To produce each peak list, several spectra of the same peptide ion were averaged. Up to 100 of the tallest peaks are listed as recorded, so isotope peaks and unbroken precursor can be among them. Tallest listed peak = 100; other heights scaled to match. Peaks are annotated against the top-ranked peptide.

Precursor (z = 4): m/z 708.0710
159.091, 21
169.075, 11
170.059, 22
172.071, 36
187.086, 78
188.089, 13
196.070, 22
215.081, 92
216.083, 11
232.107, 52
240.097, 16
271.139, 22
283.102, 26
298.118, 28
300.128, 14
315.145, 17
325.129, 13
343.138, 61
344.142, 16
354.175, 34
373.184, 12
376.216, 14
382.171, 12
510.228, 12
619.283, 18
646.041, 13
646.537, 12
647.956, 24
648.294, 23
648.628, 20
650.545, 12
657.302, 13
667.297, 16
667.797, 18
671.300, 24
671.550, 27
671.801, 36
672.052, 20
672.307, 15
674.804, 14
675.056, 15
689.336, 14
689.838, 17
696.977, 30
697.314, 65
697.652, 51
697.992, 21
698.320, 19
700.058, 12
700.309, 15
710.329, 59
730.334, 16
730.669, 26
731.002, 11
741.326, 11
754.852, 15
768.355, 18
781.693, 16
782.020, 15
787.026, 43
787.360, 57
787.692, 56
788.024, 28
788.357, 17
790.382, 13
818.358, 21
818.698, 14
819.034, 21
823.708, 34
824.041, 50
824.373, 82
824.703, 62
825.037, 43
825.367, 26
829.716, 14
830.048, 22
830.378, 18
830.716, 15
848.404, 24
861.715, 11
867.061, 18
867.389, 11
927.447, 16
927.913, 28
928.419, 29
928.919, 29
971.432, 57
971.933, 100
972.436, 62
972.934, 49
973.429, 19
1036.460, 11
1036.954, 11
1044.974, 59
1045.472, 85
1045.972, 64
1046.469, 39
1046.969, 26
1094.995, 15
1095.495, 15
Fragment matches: 376.216 y3, 790.382 y6, 927.447 y7, 689.336 y11++, 754.852 y12++, 927.913 y15++, 971.432 y16++, 647.956 y16+++, 1044.974 y17++, 696.977 y17+++, 787.026 y20+++, 829.716 y21+++, 343.138 b2, 741.326 b6, 1036.460 y17-NH3++, 325.129 b2-H2O, 187.086 a1, 315.145 a2, 271.139 internal-GNV, 300.128 internal-QGN, 159.091 immonium W, 188.089 a1 isotope, 344.142 b2 isotope, 648.294 y16+++ isotope, 648.628 y16+++ 2nd isotope, 689.838 y11++ isotope, 697.314 y17+++ isotope, 697.652 y17+++ 2nd isotope, 697.992 y17+++ 3rd isotope, 787.360 y20+++ isotope, 787.692 y20+++ 2nd isotope, 788.024 y20+++ 3rd isotope, 830.048 y21+++ isotope, 830.378 y21+++ 2nd isotope, 830.716 y21+++ 3rd isotope, 928.419 y15++ isotope, 928.919 y15++ 2nd isotope, 971.933 y16++ isotope, 972.436 y16++ 2nd isotope, 972.934 y16++ 3rd isotope, 1036.954 y17-NH3++ isotope, 1045.472 y17++ isotope, 1045.972 y17++ 2nd isotope, 1046.469 y17++ 3rd isotope
Candidate sequences: {"W[Formyl]QQGNVFSC[Carbamidomethyl]SVMHEALHNHYTQK": "confident"}
Mods: formylation on W1 and carbamidomethylation on C9; Elemental formula: C123H177N37O37S2; Calculated mass: 2828.2548 Da; Matched intensity: 52%; Bond coverage: 10 of 22; Order taken from the database: W1-Q2, G4-V6, C9-V11, H13-L16, N18-Y20, T21-K23

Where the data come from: Which fragmentation method? HCD.